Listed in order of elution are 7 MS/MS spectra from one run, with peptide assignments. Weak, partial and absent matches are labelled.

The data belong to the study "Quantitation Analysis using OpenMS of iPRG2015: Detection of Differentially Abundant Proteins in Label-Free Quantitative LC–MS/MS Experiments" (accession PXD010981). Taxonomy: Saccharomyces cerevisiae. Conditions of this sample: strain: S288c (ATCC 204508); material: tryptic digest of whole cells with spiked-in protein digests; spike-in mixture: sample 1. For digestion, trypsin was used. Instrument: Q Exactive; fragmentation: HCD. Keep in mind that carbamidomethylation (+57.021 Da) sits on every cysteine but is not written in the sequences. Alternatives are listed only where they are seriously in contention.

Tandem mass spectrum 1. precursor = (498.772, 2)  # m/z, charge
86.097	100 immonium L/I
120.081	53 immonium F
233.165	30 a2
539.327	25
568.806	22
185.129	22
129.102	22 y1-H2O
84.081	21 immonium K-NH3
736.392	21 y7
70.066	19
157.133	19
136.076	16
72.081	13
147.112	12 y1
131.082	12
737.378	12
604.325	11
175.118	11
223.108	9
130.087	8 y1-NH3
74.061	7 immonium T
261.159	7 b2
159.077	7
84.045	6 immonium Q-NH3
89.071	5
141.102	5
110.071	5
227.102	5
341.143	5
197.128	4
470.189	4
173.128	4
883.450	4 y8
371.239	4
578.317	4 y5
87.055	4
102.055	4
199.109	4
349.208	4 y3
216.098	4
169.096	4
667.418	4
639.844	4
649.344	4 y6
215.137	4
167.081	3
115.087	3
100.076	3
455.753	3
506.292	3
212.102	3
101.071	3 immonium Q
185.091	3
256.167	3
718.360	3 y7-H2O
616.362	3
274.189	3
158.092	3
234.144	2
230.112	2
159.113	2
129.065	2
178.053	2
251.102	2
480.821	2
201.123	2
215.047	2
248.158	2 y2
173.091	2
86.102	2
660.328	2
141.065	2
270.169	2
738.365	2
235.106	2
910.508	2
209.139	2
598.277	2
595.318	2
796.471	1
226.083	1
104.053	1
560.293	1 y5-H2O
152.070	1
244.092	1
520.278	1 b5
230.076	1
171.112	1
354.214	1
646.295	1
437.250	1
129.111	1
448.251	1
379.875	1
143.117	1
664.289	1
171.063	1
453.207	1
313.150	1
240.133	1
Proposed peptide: LFSATQTTK [95%]
Modified residues: none; Share of listed intensity explained: 46%; Specificity: one end was not made by the enzyme; Order not fixed by the main ion series: none

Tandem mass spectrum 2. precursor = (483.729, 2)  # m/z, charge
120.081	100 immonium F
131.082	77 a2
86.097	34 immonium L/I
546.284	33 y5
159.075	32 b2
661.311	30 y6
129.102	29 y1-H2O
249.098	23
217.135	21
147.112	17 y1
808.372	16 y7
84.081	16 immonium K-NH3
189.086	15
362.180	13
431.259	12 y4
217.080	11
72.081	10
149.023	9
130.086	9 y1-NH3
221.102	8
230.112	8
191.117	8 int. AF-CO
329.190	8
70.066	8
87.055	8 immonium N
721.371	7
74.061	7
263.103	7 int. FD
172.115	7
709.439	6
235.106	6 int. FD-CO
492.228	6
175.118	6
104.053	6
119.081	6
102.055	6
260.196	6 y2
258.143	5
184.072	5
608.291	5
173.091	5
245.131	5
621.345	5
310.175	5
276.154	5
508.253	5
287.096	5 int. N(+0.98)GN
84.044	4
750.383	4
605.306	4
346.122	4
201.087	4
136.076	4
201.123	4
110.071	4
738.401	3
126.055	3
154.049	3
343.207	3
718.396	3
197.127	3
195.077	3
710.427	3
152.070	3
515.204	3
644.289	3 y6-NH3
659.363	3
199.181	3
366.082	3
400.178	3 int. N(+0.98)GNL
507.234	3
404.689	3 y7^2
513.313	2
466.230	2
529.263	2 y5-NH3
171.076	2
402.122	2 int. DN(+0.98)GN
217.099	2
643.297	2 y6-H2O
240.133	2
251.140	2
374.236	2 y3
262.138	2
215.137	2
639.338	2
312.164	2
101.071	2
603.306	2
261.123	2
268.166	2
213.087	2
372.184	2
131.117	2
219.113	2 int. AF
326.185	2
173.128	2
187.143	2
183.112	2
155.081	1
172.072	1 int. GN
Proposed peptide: SAFDN(+0.98)GNLK [99%]
Modified residues: deamidation on N5; Share of listed intensity explained: 57%; Order not fixed by the main ion series: S1-A2

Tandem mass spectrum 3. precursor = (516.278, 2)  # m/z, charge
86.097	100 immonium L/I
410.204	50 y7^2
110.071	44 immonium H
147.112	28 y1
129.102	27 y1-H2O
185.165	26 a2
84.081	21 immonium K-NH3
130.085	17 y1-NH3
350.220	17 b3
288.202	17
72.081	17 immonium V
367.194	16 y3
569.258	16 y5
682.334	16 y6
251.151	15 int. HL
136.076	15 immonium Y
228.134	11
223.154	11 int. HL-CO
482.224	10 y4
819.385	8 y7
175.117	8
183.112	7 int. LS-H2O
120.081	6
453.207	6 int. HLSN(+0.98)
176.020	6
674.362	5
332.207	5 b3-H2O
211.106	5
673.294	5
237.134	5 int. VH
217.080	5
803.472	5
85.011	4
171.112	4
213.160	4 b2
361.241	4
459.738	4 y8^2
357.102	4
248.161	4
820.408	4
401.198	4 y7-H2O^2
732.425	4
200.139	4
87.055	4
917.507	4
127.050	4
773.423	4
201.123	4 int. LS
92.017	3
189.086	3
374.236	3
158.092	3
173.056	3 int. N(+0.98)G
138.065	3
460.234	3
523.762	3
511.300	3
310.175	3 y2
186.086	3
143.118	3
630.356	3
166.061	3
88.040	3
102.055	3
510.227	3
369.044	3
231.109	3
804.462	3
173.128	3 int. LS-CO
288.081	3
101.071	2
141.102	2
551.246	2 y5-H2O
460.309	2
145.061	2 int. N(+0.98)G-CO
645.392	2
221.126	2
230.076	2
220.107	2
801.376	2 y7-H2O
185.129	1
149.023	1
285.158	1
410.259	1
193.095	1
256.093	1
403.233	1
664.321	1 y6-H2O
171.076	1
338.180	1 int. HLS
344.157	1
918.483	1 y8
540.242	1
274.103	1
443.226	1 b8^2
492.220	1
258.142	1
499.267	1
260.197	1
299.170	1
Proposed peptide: LVHLSN(+0.98)GYK [99%]
Modified residues: deamidation on N6; Share of listed intensity explained: 71%; Order not fixed by the main ion series: none

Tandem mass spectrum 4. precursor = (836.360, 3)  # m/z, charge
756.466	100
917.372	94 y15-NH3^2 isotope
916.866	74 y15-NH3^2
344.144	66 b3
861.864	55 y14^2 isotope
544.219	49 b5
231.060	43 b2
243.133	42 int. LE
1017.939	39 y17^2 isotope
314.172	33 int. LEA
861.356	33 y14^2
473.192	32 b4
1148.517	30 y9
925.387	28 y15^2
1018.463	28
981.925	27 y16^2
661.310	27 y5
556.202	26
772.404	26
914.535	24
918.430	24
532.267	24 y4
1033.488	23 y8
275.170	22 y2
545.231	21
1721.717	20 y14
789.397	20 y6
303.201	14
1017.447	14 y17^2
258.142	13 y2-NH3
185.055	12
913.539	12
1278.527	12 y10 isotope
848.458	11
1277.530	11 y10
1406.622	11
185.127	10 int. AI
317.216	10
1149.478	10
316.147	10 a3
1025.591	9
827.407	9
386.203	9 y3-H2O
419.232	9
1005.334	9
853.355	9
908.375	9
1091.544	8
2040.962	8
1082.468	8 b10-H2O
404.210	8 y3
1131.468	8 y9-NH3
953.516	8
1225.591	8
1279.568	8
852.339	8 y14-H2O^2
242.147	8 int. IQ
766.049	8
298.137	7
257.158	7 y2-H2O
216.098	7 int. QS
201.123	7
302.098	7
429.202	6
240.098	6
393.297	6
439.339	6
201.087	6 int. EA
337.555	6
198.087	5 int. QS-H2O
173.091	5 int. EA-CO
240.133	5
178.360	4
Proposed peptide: DDLEAIQSNNEEDDEKEQEQK selected as M+1 [99%]
Modified residues: none; Share of listed intensity explained: 65%; Order not fixed by the main ion series: S8-E11, D14-E15, Q20-K21

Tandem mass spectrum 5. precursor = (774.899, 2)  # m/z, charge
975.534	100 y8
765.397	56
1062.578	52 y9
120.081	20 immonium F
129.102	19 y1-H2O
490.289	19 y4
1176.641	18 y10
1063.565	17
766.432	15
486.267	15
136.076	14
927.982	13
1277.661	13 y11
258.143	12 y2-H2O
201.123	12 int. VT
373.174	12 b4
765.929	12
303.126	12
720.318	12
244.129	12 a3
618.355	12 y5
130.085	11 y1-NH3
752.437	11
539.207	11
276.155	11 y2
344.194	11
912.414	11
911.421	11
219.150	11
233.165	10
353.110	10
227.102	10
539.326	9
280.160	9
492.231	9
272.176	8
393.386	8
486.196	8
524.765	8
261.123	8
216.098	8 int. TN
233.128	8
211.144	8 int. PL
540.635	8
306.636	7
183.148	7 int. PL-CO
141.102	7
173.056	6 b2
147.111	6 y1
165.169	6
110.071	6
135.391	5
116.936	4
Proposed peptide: N(+0.98)GVTNSPLFQTIEK [90%]
Modified residues: deamidation on N1; Share of listed intensity explained: 49%; Order not fixed by the main ion series: N1-G2, P7-F9, T11-I12

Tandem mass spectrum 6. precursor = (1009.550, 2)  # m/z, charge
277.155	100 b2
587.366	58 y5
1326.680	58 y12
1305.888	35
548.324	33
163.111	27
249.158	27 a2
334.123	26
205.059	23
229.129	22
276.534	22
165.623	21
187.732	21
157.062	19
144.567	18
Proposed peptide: YILSLTPEPLSTDPLMVK selected as M+1 [60%]; or something unlisted [40%]

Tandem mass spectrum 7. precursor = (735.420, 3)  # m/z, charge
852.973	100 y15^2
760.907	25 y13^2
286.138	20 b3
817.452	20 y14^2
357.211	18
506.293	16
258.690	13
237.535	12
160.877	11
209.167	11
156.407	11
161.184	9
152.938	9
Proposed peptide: LGDVIAILNPEVLPWRPSGR selected as M+2 [60%]; or something unlisted [40%]